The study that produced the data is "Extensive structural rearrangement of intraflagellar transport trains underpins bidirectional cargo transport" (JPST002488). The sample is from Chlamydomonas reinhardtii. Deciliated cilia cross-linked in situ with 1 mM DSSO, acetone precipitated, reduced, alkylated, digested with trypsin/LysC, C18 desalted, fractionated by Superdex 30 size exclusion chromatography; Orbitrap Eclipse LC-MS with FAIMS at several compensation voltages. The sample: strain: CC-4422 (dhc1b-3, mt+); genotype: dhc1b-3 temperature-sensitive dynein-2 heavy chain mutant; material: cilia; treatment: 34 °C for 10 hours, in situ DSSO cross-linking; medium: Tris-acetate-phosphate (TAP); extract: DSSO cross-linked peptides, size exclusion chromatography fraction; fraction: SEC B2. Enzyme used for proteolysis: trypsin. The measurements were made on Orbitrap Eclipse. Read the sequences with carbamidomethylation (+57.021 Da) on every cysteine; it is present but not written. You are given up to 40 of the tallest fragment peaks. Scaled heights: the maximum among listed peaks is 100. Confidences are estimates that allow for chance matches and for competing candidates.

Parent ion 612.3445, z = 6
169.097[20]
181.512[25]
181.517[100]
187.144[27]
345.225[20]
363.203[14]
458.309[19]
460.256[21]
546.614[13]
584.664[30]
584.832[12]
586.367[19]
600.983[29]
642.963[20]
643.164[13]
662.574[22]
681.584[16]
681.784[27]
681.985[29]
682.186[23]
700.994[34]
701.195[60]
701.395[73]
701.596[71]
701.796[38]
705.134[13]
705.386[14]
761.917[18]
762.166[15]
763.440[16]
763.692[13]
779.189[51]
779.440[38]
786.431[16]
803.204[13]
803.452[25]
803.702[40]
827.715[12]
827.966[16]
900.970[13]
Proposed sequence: APPPPPPSM[+15.9949]PPRPAVPVHLQHLVRPGSASVGALIGR
Confidence: tentative
Matched peaks: y3 345.225 | y4 458.309 | y6 586.367 | b2 169.097 | b4 363.203 | b5 460.256